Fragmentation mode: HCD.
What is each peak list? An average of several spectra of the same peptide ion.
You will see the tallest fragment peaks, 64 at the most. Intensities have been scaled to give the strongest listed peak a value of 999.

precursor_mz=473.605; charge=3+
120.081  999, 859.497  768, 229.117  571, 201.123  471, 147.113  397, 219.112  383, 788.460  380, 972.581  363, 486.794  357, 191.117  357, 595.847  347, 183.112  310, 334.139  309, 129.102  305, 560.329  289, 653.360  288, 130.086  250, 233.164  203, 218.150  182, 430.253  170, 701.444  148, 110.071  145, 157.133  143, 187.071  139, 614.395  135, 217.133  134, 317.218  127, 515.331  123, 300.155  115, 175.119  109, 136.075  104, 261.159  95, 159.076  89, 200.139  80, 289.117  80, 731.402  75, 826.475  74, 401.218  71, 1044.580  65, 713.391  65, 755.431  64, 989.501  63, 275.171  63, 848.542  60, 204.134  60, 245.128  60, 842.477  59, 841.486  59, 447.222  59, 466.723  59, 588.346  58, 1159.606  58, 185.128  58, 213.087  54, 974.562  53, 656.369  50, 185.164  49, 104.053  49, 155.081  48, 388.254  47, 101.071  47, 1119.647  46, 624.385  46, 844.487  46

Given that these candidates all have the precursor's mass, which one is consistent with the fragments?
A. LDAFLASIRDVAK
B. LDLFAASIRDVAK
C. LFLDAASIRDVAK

(A)

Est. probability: 99%
Fragment matches: imm(F) (120.081), y1-H2O (129.102), y1-NH3 (130.086), y1 (147.113), int. LA-CO (157.133), int. AS (159.076), int. LA (185.128), int. DA (187.071), int. AF-CO (191.117), y2-H2O (200.139), a2 (201.123), y2 (218.150), int. AF (219.112), b2 (229.117), int. FL-CO (233.164), int. FL (261.159), b3 (300.155), y3 (317.218), int. DAF (334.139), y8(2+) (430.253), b4 (447.222), y9(2+) (486.794), y5 (588.346), y11(2+) (595.847), y12(2+) (653.360), y7 (788.460), y8-H2O (841.486), y8-NH3 (842.477), y8 (859.497), y9 (972.581), y10 (1119.647)